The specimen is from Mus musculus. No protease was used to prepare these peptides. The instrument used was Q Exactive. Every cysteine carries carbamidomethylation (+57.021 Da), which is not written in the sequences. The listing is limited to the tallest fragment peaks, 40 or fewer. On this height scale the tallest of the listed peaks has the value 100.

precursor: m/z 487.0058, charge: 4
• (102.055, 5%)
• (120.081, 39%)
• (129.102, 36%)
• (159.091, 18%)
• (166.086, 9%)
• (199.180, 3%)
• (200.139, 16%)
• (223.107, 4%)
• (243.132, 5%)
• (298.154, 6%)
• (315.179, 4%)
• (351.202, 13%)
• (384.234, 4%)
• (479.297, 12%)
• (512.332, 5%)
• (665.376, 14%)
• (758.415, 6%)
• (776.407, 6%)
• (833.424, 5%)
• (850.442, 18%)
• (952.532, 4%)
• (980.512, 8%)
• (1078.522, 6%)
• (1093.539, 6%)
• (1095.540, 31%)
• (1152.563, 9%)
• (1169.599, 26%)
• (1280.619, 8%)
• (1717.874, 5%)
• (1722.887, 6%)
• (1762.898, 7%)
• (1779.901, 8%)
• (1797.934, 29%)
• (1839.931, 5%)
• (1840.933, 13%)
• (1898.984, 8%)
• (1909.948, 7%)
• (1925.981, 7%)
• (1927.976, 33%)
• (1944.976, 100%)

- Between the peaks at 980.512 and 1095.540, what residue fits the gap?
  A residue mass of 115.027, that of aspartate (D), matches the observed gap of 115.028.

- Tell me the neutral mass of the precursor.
  Computed: 1943.994 Da. Method: (m/z − 1.00728) × 4.

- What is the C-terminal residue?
  F, that is, phenylalanine.

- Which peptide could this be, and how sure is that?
  1. NIRKPNEGADGQWKKGF [99%]

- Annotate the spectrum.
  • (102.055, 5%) E immonium
• (120.081, 39%) F immonium
• (129.102, 36%) unknown
• (159.091, 18%) W immonium
• (166.086, 9%) y1
• (199.180, 3%) unknown
• (200.139, 16%) a2
• (223.107, 4%) y2
• (243.132, 5%) unknown
• (298.154, 6%) unknown
• (315.179, 4%) int WK
• (351.202, 13%) y3
• (384.234, 4%) b3
• (479.297, 12%) y4
• (512.332, 5%) b4
• (665.376, 14%) y5
• (758.415, 6%) unknown
• (776.407, 6%) y6-NH3
• (833.424, 5%) y7-NH3
• (850.442, 18%) y7
• (952.532, 4%) a9
• (980.512, 8%) b9
• (1078.522, 6%) b10-NH3
• (1093.539, 6%) y10
• (1095.540, 31%) b10
• (1152.563, 9%) b11
• (1169.599, 26%) unknown
• (1280.619, 8%) b12
• (1717.874, 5%) y15
• (1722.887, 6%) b15
• (1762.898, 7%) b16-NH3
• (1779.901, 8%) b16
• (1797.934, 29%) unknown
• (1839.931, 5%) unknown
• (1840.933, 13%) unknown
• (1898.984, 8%) unknown
• (1909.948, 7%) unknown
• (1925.981, 7%) unknown
• (1927.976, 33%) unknown
• (1944.976, 100%) unknown

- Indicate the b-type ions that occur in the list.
  b3, b4, b9, b10, b11, b12, b15 and b16.

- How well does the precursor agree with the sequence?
  m/z calculated: 487.0064. Resulting error: -1.3 ppm.